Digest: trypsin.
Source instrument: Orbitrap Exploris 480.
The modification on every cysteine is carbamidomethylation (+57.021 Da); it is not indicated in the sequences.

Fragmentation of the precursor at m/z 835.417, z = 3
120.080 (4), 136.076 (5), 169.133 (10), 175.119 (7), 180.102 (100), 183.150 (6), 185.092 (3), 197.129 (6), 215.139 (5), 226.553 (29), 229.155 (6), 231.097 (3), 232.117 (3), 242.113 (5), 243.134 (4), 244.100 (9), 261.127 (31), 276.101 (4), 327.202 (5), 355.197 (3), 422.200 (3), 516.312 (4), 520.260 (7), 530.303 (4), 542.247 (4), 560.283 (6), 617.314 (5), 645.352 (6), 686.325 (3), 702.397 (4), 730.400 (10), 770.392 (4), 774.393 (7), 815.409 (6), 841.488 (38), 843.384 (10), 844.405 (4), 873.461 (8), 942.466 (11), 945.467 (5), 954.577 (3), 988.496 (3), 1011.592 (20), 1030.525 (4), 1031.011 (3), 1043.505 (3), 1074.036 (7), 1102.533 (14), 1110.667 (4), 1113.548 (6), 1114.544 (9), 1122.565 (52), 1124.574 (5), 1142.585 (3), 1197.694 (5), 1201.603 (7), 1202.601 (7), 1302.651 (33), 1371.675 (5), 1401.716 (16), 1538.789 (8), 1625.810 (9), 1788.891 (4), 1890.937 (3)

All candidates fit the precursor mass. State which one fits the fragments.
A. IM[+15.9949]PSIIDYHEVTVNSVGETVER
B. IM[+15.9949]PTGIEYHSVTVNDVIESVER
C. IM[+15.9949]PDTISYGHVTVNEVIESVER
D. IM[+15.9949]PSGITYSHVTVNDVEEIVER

D
Matching the b and y ions to the spectrum gives 5 for A, 4 for B, 4 for C and 19 for D.

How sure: 99%
Explained peaks:
- y1, 175.119
- y4, 516.312
- y5, 645.352
- y6, 774.393
- y7, 873.461
- y8, 988.496
- y9, 1102.533
- y10, 1201.603
- y11, 1302.651
- y12, 1401.716
- y13, 1538.789
- y14, 1625.810
- y15, 1788.891
- y16 2+, 945.467
- y18 2+, 1030.525
- y19 2+, 1074.036
- y20 2+, 1122.565
- b2, 261.127
- b11, 1202.601
- y20-H2O 2+, 1113.548
- b2-CH4SO, 197.129
- internal-PSG, 242.113
- internal-PSGI, 355.197
- Y immonium, 136.076
Probably co-isolated: EITESVGIPTIGIGAGR/2 at m/z 835.46, with b2 243.134, y6 530.303, y9 841.488, y10 954.577, y11 1011.592, y12 1110.667, y13 1197.694